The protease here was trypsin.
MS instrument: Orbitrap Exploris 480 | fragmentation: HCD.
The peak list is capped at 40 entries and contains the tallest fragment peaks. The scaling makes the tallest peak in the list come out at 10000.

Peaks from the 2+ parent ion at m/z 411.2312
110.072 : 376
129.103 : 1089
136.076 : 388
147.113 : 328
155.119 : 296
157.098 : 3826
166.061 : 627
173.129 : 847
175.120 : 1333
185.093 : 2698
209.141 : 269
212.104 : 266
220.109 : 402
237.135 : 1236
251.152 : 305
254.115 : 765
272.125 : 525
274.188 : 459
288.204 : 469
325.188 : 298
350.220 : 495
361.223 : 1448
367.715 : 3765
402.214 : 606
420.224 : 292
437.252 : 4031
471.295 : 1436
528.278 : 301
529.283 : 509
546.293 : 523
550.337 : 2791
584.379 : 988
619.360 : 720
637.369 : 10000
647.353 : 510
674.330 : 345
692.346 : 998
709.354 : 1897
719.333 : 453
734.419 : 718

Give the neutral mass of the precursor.
Result 820.448 Da; calc: (m/z − 1.00728) × 2.

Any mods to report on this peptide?
No, nothing to report.

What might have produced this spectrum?
SPSIYVR (near certain)

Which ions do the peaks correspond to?
637.37 → y(5)
437.25 → y(3)
157.10 → a(2)
367.72 → y(6)++
550.34 → y(4)
185.09 → b(2)
175.12 → y(1)
254.12 → b(3)-H2O
619.36 → y(5)-H2O
734.42 → y(6)
272.13 → b(3)
274.19 → y(2)
136.08 → imm Y
420.22 → y(3)-NH3